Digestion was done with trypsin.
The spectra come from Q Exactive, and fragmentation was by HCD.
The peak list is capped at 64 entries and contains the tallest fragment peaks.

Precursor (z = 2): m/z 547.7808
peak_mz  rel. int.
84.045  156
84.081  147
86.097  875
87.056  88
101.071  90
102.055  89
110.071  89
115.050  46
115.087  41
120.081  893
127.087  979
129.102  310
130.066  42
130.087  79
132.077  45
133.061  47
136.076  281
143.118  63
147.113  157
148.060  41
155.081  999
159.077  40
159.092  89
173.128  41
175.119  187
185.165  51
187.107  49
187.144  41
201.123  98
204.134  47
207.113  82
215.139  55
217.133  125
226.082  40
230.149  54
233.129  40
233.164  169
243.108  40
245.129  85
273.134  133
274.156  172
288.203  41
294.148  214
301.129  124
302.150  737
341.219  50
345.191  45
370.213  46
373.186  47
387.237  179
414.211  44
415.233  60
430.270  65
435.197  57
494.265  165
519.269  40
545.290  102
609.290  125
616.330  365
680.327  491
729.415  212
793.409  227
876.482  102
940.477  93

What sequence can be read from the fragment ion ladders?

Converting the precursor at m/z 547.7808 (2+) to neutral mass gives 1093.547 Da.

Reading from the C-terminal end, the y series starts at water plus a proton (19.018):
y1 147.113: +128.095 = K
y2 294.148: +147.035 = M(+15.99)
y4 494.265: +200.117 = a gap consistent with L/I + S, or T + V
y5 609.290: +115.025 = D
y6 680.327: +71.037 = A
y7 793.409: +113.082 = L/I
y8 940.477: +147.068 = F
Subtract the last y ion from the whole peptide (MH+): 154.08 = a gap consistent with G + P

Here is the b series, read from the N-terminus and starting from a proton (1.007):
b2 155.081: +154.074 = a gap consistent with G + P
b3 302.150: +147.069 = F
b4 415.233: +113.083 = L/I

These steps get as far as [154.074 Da]FLAD[200.117 Da]M(+15.99)K, leaving the gaps open. L = Leu or Ile.

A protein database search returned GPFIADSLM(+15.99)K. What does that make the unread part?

154.074: GP, 154.074 by calculation
200.117: SL, 200.116 by calculation
Whole peptide: calculated 1093.548 Da, measured 1093.547.

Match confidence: 99%
Fragment annotation:
m/z 155.081: b_2
m/z 127.087: a_2
m/z 120.081: imm(F)
m/z 86.097: imm(L/I)
m/z 302.150: b_3
m/z 680.327: y_6
m/z 616.330: y_6-CH4SO
m/z 129.102: y_1-H2O
m/z 793.409: y_7
m/z 294.148: y_2
m/z 729.415: y_7-CH4SO
m/z 387.237: a_4
m/z 274.156: a_3
m/z 494.265: y_4
m/z 147.113: y_1
m/z 84.081: imm(K-NH3)
m/z 217.133: int(PF-CO)
m/z 609.290: y_5
m/z 545.290: y_5-CH4SO
m/z 876.482: y_8-CH4SO
m/z 201.123: int(SL)
m/z 940.477: y_8
m/z 245.129: int(PF)
m/z 130.087: y_1-NH3
m/z 415.233: b_4
m/z 230.149: y_2-CH4SO
m/z 173.128: int(SL-CO)
m/z 519.269: y_9++